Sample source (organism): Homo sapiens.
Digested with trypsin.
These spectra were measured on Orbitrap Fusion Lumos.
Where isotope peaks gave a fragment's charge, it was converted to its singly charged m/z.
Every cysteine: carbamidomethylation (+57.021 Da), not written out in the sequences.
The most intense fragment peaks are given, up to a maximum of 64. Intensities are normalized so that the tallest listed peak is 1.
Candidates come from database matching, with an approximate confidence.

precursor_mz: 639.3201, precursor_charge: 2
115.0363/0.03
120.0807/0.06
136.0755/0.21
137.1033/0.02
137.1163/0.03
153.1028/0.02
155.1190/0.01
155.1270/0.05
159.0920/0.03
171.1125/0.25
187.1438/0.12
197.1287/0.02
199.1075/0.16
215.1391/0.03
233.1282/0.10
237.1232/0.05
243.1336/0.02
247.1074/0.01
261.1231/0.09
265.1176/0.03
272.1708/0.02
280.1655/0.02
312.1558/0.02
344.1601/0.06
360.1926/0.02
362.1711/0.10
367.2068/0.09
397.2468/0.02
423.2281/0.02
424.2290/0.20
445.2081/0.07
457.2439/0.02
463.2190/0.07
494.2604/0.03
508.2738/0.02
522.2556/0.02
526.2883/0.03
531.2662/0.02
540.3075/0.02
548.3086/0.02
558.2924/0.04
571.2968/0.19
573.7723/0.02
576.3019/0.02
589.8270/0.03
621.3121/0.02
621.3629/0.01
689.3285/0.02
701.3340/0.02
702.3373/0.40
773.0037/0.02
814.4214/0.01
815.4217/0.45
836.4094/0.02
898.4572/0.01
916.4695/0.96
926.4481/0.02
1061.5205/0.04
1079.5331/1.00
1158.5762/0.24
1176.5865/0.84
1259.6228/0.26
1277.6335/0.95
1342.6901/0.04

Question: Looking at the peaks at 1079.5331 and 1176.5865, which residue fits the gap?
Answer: The observed gap, 97.0534, agrees with the residue mass of proline (P), 97.0528.

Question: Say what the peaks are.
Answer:
155.1270 y(1)
367.2068 y(3)
424.2290 y(4)
571.2968 y(5)
702.3373 y(6)
815.4217 y(7)
916.4695 y(8)
1079.5331 y(9)
1176.5865 y(10)
199.1075 b(2)
362.1711 b(3)
463.2190 b(4)
576.3019 b(5)
137.1163 y(1)-18
898.4572 y(8)-18
1061.5205 y(9)-18
531.2662 y(9)-18^2
1158.5762 y(10)-18
344.1601 b(3)-18
445.2081 b(4)-18
558.2924 b(5)-18
689.3285 b(6)-18
836.4094 b(7)-18
171.1125 a(2)
548.3086 a(5)
1277.6335 prec
187.1438 int. TI-28
197.1287 int. TI-18
215.1391 int. TI
233.1282 int. PY-28
237.1232 int. YT-28
247.1074 int. YT-18
261.1231 int. PY
265.1176 int. YT
120.0807 imm F
136.0755 imm Y

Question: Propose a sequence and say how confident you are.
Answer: TPYTIMFGPDK[+8.0142]
Confidence: 99%

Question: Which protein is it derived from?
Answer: Calnexin (CANX, P27824), residues 183 to 193.